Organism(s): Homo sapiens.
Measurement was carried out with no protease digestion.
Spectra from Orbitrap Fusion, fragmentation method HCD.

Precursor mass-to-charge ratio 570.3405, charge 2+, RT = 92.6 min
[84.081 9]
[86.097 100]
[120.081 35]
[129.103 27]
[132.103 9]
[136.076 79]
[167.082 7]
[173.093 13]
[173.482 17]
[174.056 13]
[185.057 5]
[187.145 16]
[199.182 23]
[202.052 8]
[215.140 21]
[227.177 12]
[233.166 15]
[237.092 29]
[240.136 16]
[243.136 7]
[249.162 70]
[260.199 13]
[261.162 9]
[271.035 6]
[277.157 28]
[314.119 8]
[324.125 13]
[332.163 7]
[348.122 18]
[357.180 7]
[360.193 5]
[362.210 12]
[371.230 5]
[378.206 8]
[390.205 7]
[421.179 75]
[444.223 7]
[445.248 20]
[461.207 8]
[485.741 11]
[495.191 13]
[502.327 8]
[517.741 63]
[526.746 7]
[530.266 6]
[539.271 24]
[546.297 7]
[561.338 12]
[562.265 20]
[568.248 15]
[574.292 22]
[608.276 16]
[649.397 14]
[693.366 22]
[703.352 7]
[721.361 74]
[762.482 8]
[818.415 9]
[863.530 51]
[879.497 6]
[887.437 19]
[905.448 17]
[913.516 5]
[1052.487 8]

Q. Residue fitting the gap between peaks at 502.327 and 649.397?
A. The residue matching the gap of 147.070 is phenylalanine (F), residue mass 147.068.

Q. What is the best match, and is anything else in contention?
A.
  YITLFIEKL: 99%

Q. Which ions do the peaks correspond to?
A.
86.097: imm L/I
136.076: imm Y
249.162: a2
863.530: y7
120.081: imm F
277.157: b2
649.397: y5
260.199: y2
362.210: int(TLF)
561.338: precursor-H2O²⁺
132.103: y1
84.081: imm K-NH3
378.206: b3
502.327: y4
762.482: y6
390.205: int(FIE)
371.230: y3-H2O
360.193: b3-H2O

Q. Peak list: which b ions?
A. b2 and b3.

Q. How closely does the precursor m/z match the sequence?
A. The computed m/z is 570.3392; the error is therefore +2.3 ppm.

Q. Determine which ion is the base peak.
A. The peak at m/z 86.097 belongs to imm L/I, i.e. the immonium ion of leucine or isoleucine.